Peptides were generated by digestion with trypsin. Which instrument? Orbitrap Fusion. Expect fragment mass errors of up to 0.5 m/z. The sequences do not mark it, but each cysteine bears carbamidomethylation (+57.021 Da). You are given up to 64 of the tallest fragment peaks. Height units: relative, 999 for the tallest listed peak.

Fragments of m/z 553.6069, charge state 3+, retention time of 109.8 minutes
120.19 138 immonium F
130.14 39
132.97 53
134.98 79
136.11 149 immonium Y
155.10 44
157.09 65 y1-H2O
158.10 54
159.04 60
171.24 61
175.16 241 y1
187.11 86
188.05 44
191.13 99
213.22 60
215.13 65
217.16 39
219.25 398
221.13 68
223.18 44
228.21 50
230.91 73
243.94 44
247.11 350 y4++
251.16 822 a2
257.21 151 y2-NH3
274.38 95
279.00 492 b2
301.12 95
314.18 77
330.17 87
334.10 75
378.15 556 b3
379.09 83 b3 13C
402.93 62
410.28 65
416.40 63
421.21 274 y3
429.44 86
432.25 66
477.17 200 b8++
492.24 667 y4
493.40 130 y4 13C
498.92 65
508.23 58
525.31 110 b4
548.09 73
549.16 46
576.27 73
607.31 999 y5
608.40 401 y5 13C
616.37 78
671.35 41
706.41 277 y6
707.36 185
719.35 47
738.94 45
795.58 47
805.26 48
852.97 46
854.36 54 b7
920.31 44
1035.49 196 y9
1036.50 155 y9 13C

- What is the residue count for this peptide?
  Number of residues: 14.

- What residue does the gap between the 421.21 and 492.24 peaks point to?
  The spacing of 71.03 matches alanine (A), whose residue mass is 71.04.

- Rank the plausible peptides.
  {"DYVFVDDVVDAFVR": "99%"}